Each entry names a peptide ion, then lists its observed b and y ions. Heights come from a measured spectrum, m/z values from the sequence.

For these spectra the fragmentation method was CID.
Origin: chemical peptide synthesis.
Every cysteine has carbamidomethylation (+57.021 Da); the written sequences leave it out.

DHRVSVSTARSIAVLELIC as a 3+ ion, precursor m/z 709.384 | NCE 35
253.093 1 b(2)
292.133 47 y(2)
298.151 1 b(5)^2
391.201 2 b(7)^2
405.217 18 y(3)
409.194 1 b(3)
477.244 1 b(9)^2
508.263 2 b(4)
534.259 31 y(4)
555.294 7 b(10)^2
587.337 3 y(10)^2
595.295 7 b(5)
598.810 7 b(11)^2
647.343 50 y(5)
655.352 33 b(12)^2
673.379 21 y(12)^2
690.871 56 b(13)^2
694.363 8 b(6)
716.895 1 y(13)^2
740.405 170 b(14)^2
746.412 11 y(6)
766.429 4 y(14)^2
781.395 5 b(7)
796.947 178 b(15)^2
809.945 4 y(15)^2
817.449 13 y(7)
859.479 7 y(16)^2
861.468 375 b(16)^2
882.443 7 b(8)
918.010 707 b(17)^2
930.533 5 y(8)
937.530 4 y(17)^2
953.480 2 b(9)
974.552 999 b(18)^2
1017.565 2 y(9)
1109.581 1 b(10)
1173.666 1 y(10)
1196.613 1 b(11)
1244.703 1 y(11)
1380.734 1 b(13)
1432.783 1 y(13)

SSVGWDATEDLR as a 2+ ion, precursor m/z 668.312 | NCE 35
274.140 35 b(3)
288.203 203 y(2)
331.161 75 b(4)
403.230 102 y(3)
410.196 13 y(7)^2
503.235 40 y(8)^2
517.241 199 b(5)
532.273 159 y(4)
581.280 601 y(10)^2
624.796 59 y(11)^2
632.267 237 b(6)
633.320 256 y(5)
703.305 58 b(7)
704.357 343 y(6)
804.352 47 b(8)
819.384 999 y(7)
933.395 50 b(9)
1005.464 306 y(8)
1048.422 150 b(10)
1062.485 561 y(9)
1161.506 100 b(11)
1161.553 100 y(10)
1248.585 1 y(11)

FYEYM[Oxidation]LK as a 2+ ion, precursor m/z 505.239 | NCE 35
147.113 3 y(1)
260.197 10 y(2)
311.139 265 b(2)
407.232 20 y(3)
431.704 20 y(6)^2
440.182 75 b(3)
570.296 208 y(4)
603.245 7 b(4)
699.338 999 y(5)
750.280 8 b(5)
862.401 97 y(6)
863.364 51 b(6)

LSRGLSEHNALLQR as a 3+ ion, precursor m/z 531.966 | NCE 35
152.092 9 y(2)^2
175.119 156 y(1)
179.116 31 b(3)^2
201.123 131 b(2)
207.627 27 b(4)^2
264.169 23 b(5)^2
265.176 47 y(4)^2
303.178 185 y(2)
357.224 108 b(3)
357.716 108 y(6)^2
372.206 96 b(7)^2
414.246 71 b(4)
416.262 505 y(3)
426.246 641 y(7)^2
440.735 999 b(8)^2
497.757 752 b(9)^2
527.330 239 b(5)
529.346 87 y(4)
589.817 376 b(11)^2
590.825 223 y(10)^2
600.383 529 y(5)
614.362 101 b(6)
619.336 66 y(11)^2
646.359 254 b(12)^2
697.387 260 y(12)^2
710.389 218 b(13)^2
714.426 632 y(6)
740.903 153 y(13)^2
743.405 388 b(7)
851.485 95 y(7)
880.464 90 b(8)

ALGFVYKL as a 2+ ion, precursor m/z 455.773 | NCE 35
132.102 25 y(1)
185.128 247 b(2)
242.150 51 b(3)
260.197 66 y(2)
335.202 2 y(5)^2
363.713 29 y(6)^2
389.218 174 b(4)
390.226 255 b(7)^2
420.255 36 y(7)^2
423.260 191 y(3)
488.287 132 b(5)
522.329 304 y(4)
651.350 139 b(6)
669.397 78 y(5)
726.419 999 y(6)
779.445 303 b(7)
839.503 10 y(7)

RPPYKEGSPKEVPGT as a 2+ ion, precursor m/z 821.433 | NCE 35
254.161 8 b(2)
274.140 38 y(3)
351.214 1 b(3)
364.203 1 y(7)^2
373.208 12 y(4)
407.719 1 y(8)^2
436.230 1 y(9)^2
458.238 1 b(8)^2
502.251 1 y(5)
506.764 1 b(9)^2
514.277 8 b(4)
564.798 1 y(11)^2
570.812 38 b(10)^2
630.346 3 y(6)
635.333 40 b(11)^2
642.372 14 b(5)
646.330 2 y(12)^2
684.867 999 b(12)^2
694.856 1 y(13)^2
727.398 20 y(7)
733.394 59 b(13)^2
743.383 7 y(14)^2
761.904 60 b(14)^2
771.415 36 b(6)
814.430 1 y(8)
828.436 4 b(7)
871.452 12 y(9)
915.468 31 b(8)
1000.495 5 y(10)
1012.521 2 b(9)
1128.589 3 y(11)
1140.616 34 b(10)
1269.659 46 b(11)
1291.653 1 y(12)
1368.727 184 b(12)
1388.706 11 y(13)
1485.758 6 y(14)

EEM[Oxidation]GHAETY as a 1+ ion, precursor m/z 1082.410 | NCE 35
406.128 19 b(3)
483.209 8 y(4)
600.208 357 b(5)
620.267 109 y(5)
671.245 635 b(6)
677.289 178 y(6)
800.288 999 b(7)
824.324 360 y(7)
901.336 708 b(8)
953.367 38 y(8)

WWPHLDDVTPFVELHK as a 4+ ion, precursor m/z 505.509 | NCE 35
147.113 6 y(1)
176.104 3 y(4)^3
199.132 16 y(3)^2
209.127 4 y(5)^3
258.150 7 y(6)^3
284.172 22 y(2)
290.501 11 y(7)^3
304.142 25 b(4)^2
313.187 31 y(5)^2
324.183 9 y(8)^3
357.206 30 y(9)^3
360.684 30 b(5)^2
373.166 104 b(2)
395.549 10 y(10)^3
397.256 42 y(3)
418.198 30 b(6)^2
435.248 476 y(7)^2
470.219 56 b(3)
471.586 161 y(12)^3
485.771 173 y(8)^2
517.272 226 y(13)^3
525.246 24 b(8)^2
526.298 135 y(4)
535.306 67 y(9)^2
549.623 999 y(14)^3
575.769 45 b(9)^2
592.819 125 y(10)^2
607.278 111 b(4)
611.649 219 y(15)^3
624.974 409 b(15)^3
625.367 625 y(5)
650.333 206 y(11)^2
697.830 83 b(11)^2
706.875 89 y(12)^2
720.362 5 b(5)
747.364 10 b(12)^2
772.435 36 y(6)
775.404 41 y(13)^2
823.930 7 y(14)^2
835.389 8 b(6)
868.428 5 b(14)^2
869.488 163 y(7)
950.416 2 b(7)
970.536 16 y(8)
1049.484 6 b(8)
1069.604 2 y(9)
1150.532 5 b(9)
1299.658 1 y(11)